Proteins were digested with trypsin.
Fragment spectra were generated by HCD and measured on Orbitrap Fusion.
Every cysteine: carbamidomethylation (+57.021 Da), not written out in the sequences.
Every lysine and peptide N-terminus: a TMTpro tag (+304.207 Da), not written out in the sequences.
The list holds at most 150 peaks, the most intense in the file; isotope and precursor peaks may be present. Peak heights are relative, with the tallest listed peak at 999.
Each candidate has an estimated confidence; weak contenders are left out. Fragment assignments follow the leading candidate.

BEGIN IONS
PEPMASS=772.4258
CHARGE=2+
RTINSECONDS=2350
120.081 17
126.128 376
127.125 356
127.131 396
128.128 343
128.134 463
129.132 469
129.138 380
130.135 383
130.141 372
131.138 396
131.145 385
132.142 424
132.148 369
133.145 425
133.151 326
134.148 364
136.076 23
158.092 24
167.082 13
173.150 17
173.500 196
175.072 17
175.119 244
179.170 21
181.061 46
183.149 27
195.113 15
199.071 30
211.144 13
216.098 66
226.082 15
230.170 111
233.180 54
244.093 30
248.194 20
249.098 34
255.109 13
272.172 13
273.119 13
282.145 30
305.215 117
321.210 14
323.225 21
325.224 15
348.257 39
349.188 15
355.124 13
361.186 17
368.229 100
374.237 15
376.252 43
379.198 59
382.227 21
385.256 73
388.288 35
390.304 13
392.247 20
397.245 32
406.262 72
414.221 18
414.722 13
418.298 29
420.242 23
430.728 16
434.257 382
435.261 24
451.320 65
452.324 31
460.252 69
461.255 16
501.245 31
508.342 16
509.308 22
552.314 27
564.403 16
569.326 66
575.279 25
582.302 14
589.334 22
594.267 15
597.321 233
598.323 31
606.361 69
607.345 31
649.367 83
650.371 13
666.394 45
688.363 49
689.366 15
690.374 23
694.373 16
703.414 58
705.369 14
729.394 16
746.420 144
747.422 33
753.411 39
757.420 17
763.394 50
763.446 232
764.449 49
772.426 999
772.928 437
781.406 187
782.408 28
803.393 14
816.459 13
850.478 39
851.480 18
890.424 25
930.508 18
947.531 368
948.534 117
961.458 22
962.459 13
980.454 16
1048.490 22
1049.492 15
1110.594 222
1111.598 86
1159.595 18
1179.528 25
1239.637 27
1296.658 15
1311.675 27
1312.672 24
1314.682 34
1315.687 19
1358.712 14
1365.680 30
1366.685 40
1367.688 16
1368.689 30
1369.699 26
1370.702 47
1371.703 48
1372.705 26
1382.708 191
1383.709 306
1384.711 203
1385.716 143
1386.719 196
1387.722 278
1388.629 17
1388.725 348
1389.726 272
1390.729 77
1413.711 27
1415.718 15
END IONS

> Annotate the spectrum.
175.119 y1 +R, 385.256 y3 +PL, 666.394 y6 +PPS, 763.446 y7 +P, 382.227 y7++, 850.478 y8 +S, 947.531 y9 +P, 1110.594 y10 +Y, 434.257 b1 +E, 597.321 b2 +Y, 694.373 b3 +P, 781.406 b4 +S, 1159.595 b8, 158.092 y1-NH3, 368.229 y3-NH3, 552.314 y5-NH3, 649.367 y6-NH3, 746.420 y7-NH3, 930.508 y9-NH3, 763.394 b4-H2O, 406.262 a1, 569.326 a2, 753.411 a4, 772.426 p++, 183.149 internal PL-CO, 195.113 internal PP, 211.144 internal PL, 282.145 internal PSP, 379.198 internal PSPP, 589.334 internal PPPSPL, 136.076 imm(Y), 305.215 cleaved tag, 126.128 reporter, 127.125 reporter, 127.131 reporter, 128.128 reporter, 128.134 reporter, 129.132 reporter, 129.138 reporter, 130.135 reporter, 130.141 reporter, 131.138 reporter, 131.145 reporter, 132.142 reporter, 132.148 reporter, 133.145 reporter, 133.151 reporter, 134.148 reporter, 435.261 b1 M+1, 598.323 b2 M+1, 650.371 y6-NH3 M+1, 747.422 y7-NH3 M+1, 764.449 y7 M+1, 772.928 p++ M+1, 782.408 b4 M+1, 851.480 y8 M+1, 948.534 y9 M+1, 1111.598 y10 M+1

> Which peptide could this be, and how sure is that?
EYPSPPPSPLR
Estimated confidence: almost certain, 99%

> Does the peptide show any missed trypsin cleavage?
No, none.